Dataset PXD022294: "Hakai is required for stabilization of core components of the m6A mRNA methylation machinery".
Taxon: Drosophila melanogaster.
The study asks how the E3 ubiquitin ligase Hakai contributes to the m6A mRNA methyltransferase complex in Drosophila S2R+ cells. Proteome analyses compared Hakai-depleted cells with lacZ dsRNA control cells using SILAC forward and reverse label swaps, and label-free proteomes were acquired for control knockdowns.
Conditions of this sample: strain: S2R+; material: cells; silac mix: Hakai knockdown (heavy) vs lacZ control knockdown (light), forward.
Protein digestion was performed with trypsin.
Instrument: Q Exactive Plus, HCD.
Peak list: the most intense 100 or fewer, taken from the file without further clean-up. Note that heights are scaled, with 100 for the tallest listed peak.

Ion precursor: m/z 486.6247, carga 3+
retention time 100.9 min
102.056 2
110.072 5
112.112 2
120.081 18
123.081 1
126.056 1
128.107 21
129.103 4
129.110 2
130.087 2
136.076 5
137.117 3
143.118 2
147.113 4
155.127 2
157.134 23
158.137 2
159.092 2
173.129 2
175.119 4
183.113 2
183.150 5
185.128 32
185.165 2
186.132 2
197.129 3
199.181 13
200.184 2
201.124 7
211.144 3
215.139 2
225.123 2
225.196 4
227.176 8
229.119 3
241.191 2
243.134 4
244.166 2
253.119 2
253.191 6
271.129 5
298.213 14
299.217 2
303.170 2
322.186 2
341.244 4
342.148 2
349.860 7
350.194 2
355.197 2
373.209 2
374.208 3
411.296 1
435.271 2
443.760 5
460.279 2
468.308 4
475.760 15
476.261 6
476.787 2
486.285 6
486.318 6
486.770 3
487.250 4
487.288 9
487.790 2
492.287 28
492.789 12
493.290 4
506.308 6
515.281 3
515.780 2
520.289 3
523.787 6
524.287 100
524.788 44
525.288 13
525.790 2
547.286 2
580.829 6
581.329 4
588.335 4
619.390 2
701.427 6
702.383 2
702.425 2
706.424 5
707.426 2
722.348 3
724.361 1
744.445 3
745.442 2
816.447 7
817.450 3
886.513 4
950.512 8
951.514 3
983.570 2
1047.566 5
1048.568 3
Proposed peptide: LAILPPM(ox)SLALHR(+10) [secure, 99%]
Modified residues: oxidation on M7 and a heavy SILAC label on R13 | Error: +4.0 ppm | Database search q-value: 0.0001 | Taxon: Drosophila melanogaster | Residues whose order the peaks leave open: L1-A2, P6-M7, H12-R13
Ion assignments: 524.287 = y_9²⁺, 524.788 = y_9²⁺ 13C, 185.128 = b_2, 492.287 = y_9-CH4SO²⁺, 157.134 = a_2, 475.760 = y_8²⁺, 298.213 = b_3, 525.288 = y_9²⁺ 13C2, 199.181 = IL-CO internal, 492.789 = y_9-CH4SO²⁺ 13C, 227.176 = IL internal, 950.512 = y_8, 201.124 = SL internal, 476.261 = y_8²⁺ 13C, 506.308 = y_4, 580.829 = y_10²⁺, 183.150 = LP-CO internal, 706.424 = y_6, 110.072 = imm H, 1047.566 = y_9, 443.760 = y_8-CH4SO²⁺, 886.513 = y_8-CH4SO, 581.329 = y_10²⁺ 13C, 493.290 = y_9-CH4SO²⁺ 13C2, 1048.568 = y_9 13C, 515.281 = y_9-H2O²⁺, 211.144 = LP internal, 951.514 = y_8 13C, 173.129 = SL-CO internal, 525.790 = y_9²⁺ 13C3, 435.271 = y_3, 299.217 = b_3 13C, 515.780 = y_9-H2O²⁺ 13C, 186.132 = b_2 13C, 983.570 = y_9-CH4SO, 200.184 = IL-CO internal 13C, 707.426 = y_6 13C, 183.113 = SL-H2O internal, 342.148 = PPM(ox) internal, 322.186 = y_2, 158.137 = a_2 13C, 619.390 = y_5, 411.296 = b_4